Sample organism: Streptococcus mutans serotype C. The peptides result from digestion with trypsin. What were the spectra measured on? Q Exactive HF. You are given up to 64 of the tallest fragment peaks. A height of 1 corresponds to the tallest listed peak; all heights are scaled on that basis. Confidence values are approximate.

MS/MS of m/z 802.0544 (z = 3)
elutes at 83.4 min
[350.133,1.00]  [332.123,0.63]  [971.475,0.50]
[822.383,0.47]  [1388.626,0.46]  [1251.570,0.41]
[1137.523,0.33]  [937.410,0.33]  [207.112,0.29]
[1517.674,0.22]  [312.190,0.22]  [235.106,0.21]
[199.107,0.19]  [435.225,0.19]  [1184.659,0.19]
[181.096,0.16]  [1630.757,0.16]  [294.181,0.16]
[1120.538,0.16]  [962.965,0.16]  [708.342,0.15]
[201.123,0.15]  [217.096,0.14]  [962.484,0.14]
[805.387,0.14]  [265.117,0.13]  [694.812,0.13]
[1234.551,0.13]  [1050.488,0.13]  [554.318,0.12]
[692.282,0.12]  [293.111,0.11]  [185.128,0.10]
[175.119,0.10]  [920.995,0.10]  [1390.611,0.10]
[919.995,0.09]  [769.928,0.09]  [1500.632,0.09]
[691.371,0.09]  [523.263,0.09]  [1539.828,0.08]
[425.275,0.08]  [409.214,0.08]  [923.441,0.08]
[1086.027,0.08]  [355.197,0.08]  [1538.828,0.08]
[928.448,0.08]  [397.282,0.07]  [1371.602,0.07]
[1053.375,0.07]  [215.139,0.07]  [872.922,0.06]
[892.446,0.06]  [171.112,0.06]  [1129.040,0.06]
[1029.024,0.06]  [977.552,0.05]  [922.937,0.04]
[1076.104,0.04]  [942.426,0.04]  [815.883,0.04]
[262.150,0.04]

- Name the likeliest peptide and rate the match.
  FSDLPTILEHNSIDNGQNFSR
Certainty: 99%

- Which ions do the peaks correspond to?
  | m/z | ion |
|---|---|
| 350.13 | b3 |
| 332.12 | b3-H2O |
| 971.48 | y17++ |
| 822.38 | y7 |
| 1388.63 | y12 |
| 1251.57 | y11 |
| 1137.52 | y10 |
| 937.41 | y8 |
| 207.11 | a2 |
| 1517.67 | y13 |
| 312.19 | internal-LPT |
| 235.11 | b2 |
| 199.11 | internal-PT |
| 181.10 | internal-PT-H2O |
| 1630.76 | y14 |
| 294.18 | internal-LPT-H2O |
| 1120.54 | y20-NH3++ |
| 962.97 | y17-NH3++ |
| 708.34 | y6 |
| 201.12 | internal-SI |
| 217.10 | b2-H2O |
| 694.81 | y12++ |
| 1234.55 | y11-NH3 |
| 1050.49 | y9 |
| 554.32 | internal-PTILE |
| 175.12 | y1 |
| 1500.63 | y13-NH3 |
| 691.37 | internal-PTILEH |
| 523.26 | y4 |
| 425.28 | internal-LPTI |
| 409.21 | y3 |
| 923.44 | y16++ isotope |
| 1371.60 | y12-NH3 |
| 215.14 | internal-TI |
| 171.11 | internal-PT-CO |
| 1129.04 | y20++ |
| 922.94 | y16++ |
| 815.88 | y14++ |
| 262.15 | y2 |

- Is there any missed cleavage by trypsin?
  Count: 0.

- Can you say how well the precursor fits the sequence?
  The m/z should be 802.0558 in theory, so the error is -1.7 ppm.

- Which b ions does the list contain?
  b2 and b3.

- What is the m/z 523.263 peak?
  The peak at m/z 523.263 is assigned to y4, which represents the last 4 residues (NFSR), charge 1+.